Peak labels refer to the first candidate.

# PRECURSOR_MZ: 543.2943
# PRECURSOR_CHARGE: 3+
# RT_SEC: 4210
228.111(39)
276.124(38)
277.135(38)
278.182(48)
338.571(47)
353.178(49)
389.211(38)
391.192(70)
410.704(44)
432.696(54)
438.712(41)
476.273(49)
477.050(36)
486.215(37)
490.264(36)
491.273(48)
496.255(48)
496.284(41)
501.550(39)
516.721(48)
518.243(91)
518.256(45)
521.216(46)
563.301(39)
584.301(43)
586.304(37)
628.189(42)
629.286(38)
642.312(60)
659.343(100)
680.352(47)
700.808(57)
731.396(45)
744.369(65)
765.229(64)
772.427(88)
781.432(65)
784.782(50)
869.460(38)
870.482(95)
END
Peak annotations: 496.284 = y4, 659.343 = y5, 772.427 = y6, 389.211 = b3, 518.256 = b4, 642.312 = y5-NH3, 490.264 = a4
Matches:
#1 LFQELQPLYLNLH | good, 85%
Chemical formula: C78H118N18O20
Precursor mass error: -9.8 ppm
Cleavages seen: 5 of 12
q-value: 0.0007
Residues whose order the peaks leave open: L1-Q3, L5-P7, L10-H13

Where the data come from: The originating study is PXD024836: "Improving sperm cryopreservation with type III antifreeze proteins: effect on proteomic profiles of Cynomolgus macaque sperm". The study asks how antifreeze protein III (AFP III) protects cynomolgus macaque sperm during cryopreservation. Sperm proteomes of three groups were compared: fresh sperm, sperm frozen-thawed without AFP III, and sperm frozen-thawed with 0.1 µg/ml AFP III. Sample conditions: organism: Macaca fascicularis; material: sperm. Proteolytic enzyme: trypsin. Mass spectrometer used: timsTOF Pro.